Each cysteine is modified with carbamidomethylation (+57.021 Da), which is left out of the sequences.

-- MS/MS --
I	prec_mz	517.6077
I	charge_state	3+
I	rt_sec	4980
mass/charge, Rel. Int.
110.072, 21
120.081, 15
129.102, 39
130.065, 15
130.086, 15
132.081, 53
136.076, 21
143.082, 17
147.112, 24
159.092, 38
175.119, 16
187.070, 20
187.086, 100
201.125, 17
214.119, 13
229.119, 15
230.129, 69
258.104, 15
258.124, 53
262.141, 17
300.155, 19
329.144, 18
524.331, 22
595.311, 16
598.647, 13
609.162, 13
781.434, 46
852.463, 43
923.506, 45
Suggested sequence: AWIDAAAAAADHVLR (prob. 90%)
Mods: none; Precursor error: +0.7 ppm; Explained intensity: 57%; Bond coverage: 6 of 14; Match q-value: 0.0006; Neutral mass: 1549.801 Da; Order taken from the database: A1-W2, I3-A6, A9-D11, H12-L14
Assignments:
- 230.129: a2+
- 258.124: b2+
- 781.434: y7+
- 923.506: y9+
- 852.463: y8+
- 159.092: imm(W)
- 524.331: y4+
- 110.072: imm(H)
- 187.070: int(DA)
- 300.155: int(IDA)
- 329.144: int(DAAA)
- 201.125: int(ID-CO)
- 143.082: int(AA)
- 175.119: y1+
- 229.119: int(ID)
- 214.119: int(AAA)

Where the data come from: Species of origin: Microbacterium sp. Conditions of this sample: strain: HG3. Digest: trypsin. Spectra from Q Exactive HF.